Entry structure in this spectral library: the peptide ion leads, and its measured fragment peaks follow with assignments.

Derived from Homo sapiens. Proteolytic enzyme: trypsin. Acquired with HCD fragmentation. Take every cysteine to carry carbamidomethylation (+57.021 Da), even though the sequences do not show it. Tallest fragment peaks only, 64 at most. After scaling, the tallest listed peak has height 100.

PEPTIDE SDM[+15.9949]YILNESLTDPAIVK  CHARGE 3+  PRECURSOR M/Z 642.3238
120.081 7
136.076 6 imm Y
147.113 3 y1+
173.129 5
217.082 5 internal-ES
226.082 4 internal-NE-H2O
228.134 10 internal-LN
244.093 11 internal-NE
246.181 10 y2+
249.124 8
253.130 5
277.119 20
284.010 4
313.115 7
315.041 17
348.156 13
350.101 10 b3+
357.177 6 internal-LNE
424.191 2 internal-M[+15.9949]YI
426.198 5
444.210 5 internal-LNES
458.238 3
463.273 5 y9-H2O++
469.741 36
471.989 11
485.171 5 a4+
491.711 10
495.158 2 b4-H2O+
496.997 8
498.259 4
505.260 23
507.972 7
513.165 20 b4+
517.712 2
526.226 5
527.357 62 y5+
528.261 3
539.007 7
582.771 2
584.811 5 y11-H2O++
597.325 5
598.252 10 a5+
626.250 38 b5+
630.652 4
636.324 9 parent-H2O+++
645.286 3
698.393 5 y13-NH3++
712.376 5
739.336 22 b6+
743.431 100 y7+
746.342 5
758.372 4
836.350 3 b7-NH3+
853.376 8 b7+
856.518 35 y8+
938.474 29
943.549 33 y9+
982.419 9 b8+
1009.516 14
1034.422 6
1051.441 15 b9-H2O+
1052.428 11 b9-NH3+
1069.455 6 b9+
1072.589 5 y10+
Confidence in the match: 0.99

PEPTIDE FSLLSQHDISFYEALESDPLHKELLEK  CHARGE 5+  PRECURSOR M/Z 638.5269
102.055 26 imm E
119.049 6
120.081 96 imm F
129.102 9 y1-H2O+
136.075 100 imm Y
147.112 9 y1+
157.133 12 internal-AL-CO
173.128 14 internal-SL-CO
185.128 7 internal-AL
187.107 44
201.123 7 internal-SL
207.112 13 a2+
213.086 9 internal-DP
215.102 14
215.138 9 internal-LE-CO
235.107 11 b2+
243.133 11 internal-LE
270.143 7
272.159 7
293.112 17 internal-YE
312.154 6
330.181 9 b3-H2O+
364.148 6 internal-YEA
553.830 25 y9++
555.777 9 b10-H2O++
557.854 19
564.787 6 b10++
615.304 5
624.321 8
629.313 10 b11-H2O++
635.645 6
654.861 21 y11++
658.883 18
705.853 7
710.377 14 y12-H2O++
710.871 15 y12-NH3++
714.398 12
719.380 41 y12++
723.404 33
747.354 8
775.923 22 y13++
779.946 17
784.371 9 b13++
796.891 6
811.440 17 y14++
811.941 19 y14++ isotope
815.467 18
867.461 5
875.963 5 y15++
876.461 9 y15++ isotope
879.985 5
896.515 5 y7+
928.447 6 b8+
952.463 15
960.487 11
960.977 6
961.520 8
1041.533 12 b9+
1106.646 6 y9+
1110.551 16 b10-H2O+
1114.700 5
1128.561 15 b10+
1257.626 11 b11-H2O+
1275.635 16 b11+
Confidence in the match: 0.99

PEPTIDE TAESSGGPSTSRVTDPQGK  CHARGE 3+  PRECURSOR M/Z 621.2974
101.071 14 imm Q
102.055 11 imm E
110.071 4
115.087 4
127.087 3
129.102 12 y1-H2O+
130.086 6 y1-NH3+
145.097 98 a2+
147.113 9 y1+
155.081 5 b2-H2O+
171.076 4 internal-ST-H2O
173.092 77 b2+
186.123 4 y2-H2O+
189.087 3 internal-ST
198.124 2 internal-PQ-CO
199.071 5 internal-ES-H2O
201.087 8 internal-AE
204.134 24 y2+
217.082 4 internal-ES
226.118 14 internal-PQ
240.097 2
253.093 8
268.092 2
278.153 5
283.140 4 internal-PQG
284.123 4 b3-H2O+
301.150 3
302.134 12 b3+
314.182 2 y3-H2O+
315.164 4 y3-NH3+
325.114 2
332.192 4 y3+
342.177 3
366.176 3
394.208 8
411.235 7 y4-H2O+
412.219 4 y4-NH3+
424.889 5
429.245 100 y4+
544.271 3 y5+
545.285 3
563.785 4
588.305 3 y11++
588.825 4
612.299 2
636.830 13 y12++
665.339 10 y13++
693.851 22 y14++
737.367 22 y15++
771.878 3 y16-H2O++
780.883 38 y16++
836.399 9 y17-H2O++
844.416 8
845.406 32 y17++
876.423 5
880.922 3 y18++
881.425 3 y18++ isotope
901.434 7
958.457 14
964.449 3
1045.489 15
1132.521 23
1243.553 5
1261.564 19
Confidence in the match: 0.90